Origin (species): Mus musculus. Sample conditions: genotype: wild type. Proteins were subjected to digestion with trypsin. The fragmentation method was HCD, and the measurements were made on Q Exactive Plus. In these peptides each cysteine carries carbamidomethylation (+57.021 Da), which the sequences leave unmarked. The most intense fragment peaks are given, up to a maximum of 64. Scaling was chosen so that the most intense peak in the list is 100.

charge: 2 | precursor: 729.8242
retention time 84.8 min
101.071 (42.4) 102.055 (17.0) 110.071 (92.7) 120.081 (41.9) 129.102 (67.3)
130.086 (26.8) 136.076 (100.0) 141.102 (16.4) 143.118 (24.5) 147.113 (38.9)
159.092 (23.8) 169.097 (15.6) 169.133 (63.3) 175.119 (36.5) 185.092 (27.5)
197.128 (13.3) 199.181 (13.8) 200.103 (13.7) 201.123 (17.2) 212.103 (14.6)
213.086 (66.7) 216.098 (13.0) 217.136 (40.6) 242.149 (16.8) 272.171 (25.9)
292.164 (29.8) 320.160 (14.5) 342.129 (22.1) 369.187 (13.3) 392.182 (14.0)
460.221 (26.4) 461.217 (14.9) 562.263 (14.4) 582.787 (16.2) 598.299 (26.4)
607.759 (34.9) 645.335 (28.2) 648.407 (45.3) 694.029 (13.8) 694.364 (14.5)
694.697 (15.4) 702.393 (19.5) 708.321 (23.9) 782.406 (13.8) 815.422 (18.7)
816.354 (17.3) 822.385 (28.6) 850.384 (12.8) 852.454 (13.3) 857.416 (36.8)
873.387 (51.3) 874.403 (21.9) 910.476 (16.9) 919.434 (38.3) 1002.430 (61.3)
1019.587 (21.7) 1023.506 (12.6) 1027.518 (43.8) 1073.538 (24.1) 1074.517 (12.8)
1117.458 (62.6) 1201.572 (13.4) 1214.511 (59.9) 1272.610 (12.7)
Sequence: LMPDEGSMYYPR
Match probability: 0.99
Other candidates: none
Mods: none
Formula: C64H95N15O20S2
Calculated monoisotopic mass: 1457.6319 Da
Intensity explained: 29%
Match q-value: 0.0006
From protein: Ganglioside-induced differentiation-associated protein 1 (Gdap1, O88741)
Protein positions: 109-120
Residues whose order the peaks leave open: L1-M2, G6-M8
Peak identities:
101.071 (42.4)(?) 102.055 (17.0)(imm E) 110.071 (92.7)(?) 120.081 (41.9)(?) 129.102 (67.3)(?)
130.086 (26.8)(?) 136.076 (100.0)(imm Y) 141.102 (16.4)(?) 143.118 (24.5)(?) 147.113 (38.9)(?)
159.092 (23.8)(?) 169.097 (15.6)(?) 169.133 (63.3)(?) 175.119 (36.5)(y1) 185.092 (27.5)(?)
197.128 (13.3)(?) 199.181 (13.8)(?) 200.103 (13.7)(?) 201.123 (17.2)(?) 212.103 (14.6)(?)
213.086 (66.7)(?) 216.098 (13.0)(?) 217.136 (40.6)(a2) 242.149 (16.8)(?) 272.171 (25.9)(y2)
292.164 (29.8)(?) 320.160 (14.5)(?) 342.129 (22.1)(internal PDE) 369.187 (13.3)(?) 392.182 (14.0)(?)
460.221 (26.4)(?) 461.217 (14.9)(?) 562.263 (14.4)(?) 582.787 (16.2)(?) 598.299 (26.4)(y4)
607.759 (34.9)(y10++) 645.335 (28.2)(?) 648.407 (45.3)(?) 694.029 (13.8)(?) 694.364 (14.5)(?)
694.697 (15.4)(?) 702.393 (19.5)(?) 708.321 (23.9)(?) 782.406 (13.8)(?) 815.422 (18.7)(?)
816.354 (17.3)(?) 822.385 (28.6)(?) 850.384 (12.8)(?) 852.454 (13.3)(?) 857.416 (36.8)(?)
873.387 (51.3)(y7) 874.403 (21.9)(?) 910.476 (16.9)(?) 919.434 (38.3)(?) 1002.430 (61.3)(y8)
1019.587 (21.7)(?) 1023.506 (12.6)(?) 1027.518 (43.8)(?) 1073.538 (24.1)(?) 1074.517 (12.8)(?)
1117.458 (62.6)(y9) 1201.572 (13.4)(?) 1214.511 (59.9)(y10) 1272.610 (12.7)(?)